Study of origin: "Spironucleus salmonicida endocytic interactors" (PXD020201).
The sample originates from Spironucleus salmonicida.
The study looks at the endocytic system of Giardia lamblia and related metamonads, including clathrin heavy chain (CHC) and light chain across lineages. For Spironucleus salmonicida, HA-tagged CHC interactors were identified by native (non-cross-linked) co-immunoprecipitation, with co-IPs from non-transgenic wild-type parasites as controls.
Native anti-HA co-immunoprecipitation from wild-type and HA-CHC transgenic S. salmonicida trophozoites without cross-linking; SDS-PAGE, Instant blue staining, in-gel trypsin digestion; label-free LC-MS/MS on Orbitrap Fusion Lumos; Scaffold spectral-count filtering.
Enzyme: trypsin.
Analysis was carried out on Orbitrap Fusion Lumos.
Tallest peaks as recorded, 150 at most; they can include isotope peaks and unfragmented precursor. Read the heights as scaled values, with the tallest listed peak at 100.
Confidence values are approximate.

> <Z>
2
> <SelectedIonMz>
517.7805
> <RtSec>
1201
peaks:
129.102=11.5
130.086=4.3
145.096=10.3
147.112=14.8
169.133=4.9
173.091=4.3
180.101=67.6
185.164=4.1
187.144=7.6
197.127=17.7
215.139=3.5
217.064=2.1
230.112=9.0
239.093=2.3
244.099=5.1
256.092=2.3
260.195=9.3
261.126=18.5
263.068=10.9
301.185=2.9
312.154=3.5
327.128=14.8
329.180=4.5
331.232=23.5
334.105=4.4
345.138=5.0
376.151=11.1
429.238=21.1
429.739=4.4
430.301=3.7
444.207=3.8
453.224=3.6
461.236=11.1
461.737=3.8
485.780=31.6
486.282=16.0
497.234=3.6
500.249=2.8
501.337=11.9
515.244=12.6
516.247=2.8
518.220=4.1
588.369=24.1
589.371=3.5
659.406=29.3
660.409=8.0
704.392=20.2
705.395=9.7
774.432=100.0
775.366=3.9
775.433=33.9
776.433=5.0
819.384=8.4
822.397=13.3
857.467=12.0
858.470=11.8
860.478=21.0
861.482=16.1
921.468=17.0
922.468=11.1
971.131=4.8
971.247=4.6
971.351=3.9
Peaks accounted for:
- y1 +K, 147.112
- y2 +L, 260.195
- y3 +A, 331.232
- y4 +V, 430.301
- y5 +A, 501.337
- y6 +S, 588.369
- y7 +A, 659.406
- y8 +D, 774.432
- y9 +M(+15.99), 921.468
- y9(2+), 461.236
- b2 +LM(+15.99), 261.126
- b3 +D, 376.151
- b8, 775.366
- y1-H2O, 129.102
- y1-NH3, 130.086
- y9-CH4SO, 857.467
- y9-CH4SO(2+), 429.238
- b2-CH4SO, 197.127
- b3-CH4SO, 312.154
- p-CH4SO(2+), 485.780
- ASA internal, 230.112
- M(+15.99)D internal, 263.068
- ASAV internal, 329.180
- M(+15.99)DA internal, 334.105
- DASA internal, 345.138
- y9-CH4SO(2+)+i, 429.739
- y9(2+)+i, 461.737
- p-CH4SO(2+)+i, 486.282
- y6+i, 589.371
- y7+i, 660.409
- y8+i, 775.433
- y8+2i, 776.433
- y9-CH4SO+i, 858.470
- y9+i, 922.468
Match: LM(+15.99)DASAVALK
Confidence: 99%
Close rivals: none in contention
Molecular formula: C44H79N11O15S | Mass error: -1.3 ppm | Observed mass: 1033.546 Da | Order not fixed by the main ion series: none